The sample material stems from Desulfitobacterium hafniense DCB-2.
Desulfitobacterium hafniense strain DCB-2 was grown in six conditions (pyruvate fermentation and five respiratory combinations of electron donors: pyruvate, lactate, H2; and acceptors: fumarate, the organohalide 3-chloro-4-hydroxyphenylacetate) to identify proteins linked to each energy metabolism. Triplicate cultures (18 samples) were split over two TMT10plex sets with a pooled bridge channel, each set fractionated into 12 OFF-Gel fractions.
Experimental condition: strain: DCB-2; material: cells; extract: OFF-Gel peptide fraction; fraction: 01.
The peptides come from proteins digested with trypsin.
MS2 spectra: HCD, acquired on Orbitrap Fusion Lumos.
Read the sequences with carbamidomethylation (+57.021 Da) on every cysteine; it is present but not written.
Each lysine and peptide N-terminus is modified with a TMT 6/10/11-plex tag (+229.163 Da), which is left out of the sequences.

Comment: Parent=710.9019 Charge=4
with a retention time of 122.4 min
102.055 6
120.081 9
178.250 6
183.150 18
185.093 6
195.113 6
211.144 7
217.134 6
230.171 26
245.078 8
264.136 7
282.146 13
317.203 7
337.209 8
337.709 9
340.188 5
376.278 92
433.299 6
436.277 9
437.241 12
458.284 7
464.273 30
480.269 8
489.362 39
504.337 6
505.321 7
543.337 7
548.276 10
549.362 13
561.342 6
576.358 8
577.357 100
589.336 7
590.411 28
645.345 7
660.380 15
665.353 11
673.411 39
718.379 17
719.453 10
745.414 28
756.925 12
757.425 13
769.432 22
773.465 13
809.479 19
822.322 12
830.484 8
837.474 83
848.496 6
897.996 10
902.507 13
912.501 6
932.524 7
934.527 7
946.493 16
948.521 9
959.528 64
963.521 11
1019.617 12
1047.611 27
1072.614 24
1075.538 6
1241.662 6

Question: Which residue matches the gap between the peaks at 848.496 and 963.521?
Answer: The interval measures 115.025 and matches aspartate (D), residue mass 115.027.

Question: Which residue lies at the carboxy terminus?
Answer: Lysine, i.e. K.

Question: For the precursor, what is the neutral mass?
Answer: Evaluating 4 × (m/z − 1.00728) gives 2839.578 Da.

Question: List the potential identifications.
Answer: SFLPYPLPPSPPIELDEETIK
Certainty: near certain

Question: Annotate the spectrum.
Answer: 577.357 is b3 | 376.278 is y1 | 837.474 is b5 | 489.362 is y2 | 464.273 is b2 | 590.411 is y3 | 1047.611 is b7 | 230.171 is whole tag | 809.479 is a5 | 183.150 is internal-LP-CO | 946.493 is y6-NH3 | 757.425 is y11(2+) isotope | 549.362 is a3 | 282.146 is internal-PPS | 1019.617 is a7 | 437.241 is internal-PPIE | 756.925 is y11(2+) | 665.353 is internal-PPIELD | 963.521 is y6 | 719.453 is y4 | 436.277 is a2 | 120.081 is immonium F | 245.078 is internal-DE | 830.484 is y5-H2O | 589.336 is internal-PLPPSP | 211.144 is internal-LP | 317.203 is b1 | 264.136 is internal-PPS-H2O | 934.527 is b6 | 848.496 is y5 | 102.055 is immonium E | 185.093 is internal-PS | 195.113 is internal-PP | 340.188 is internal-PIE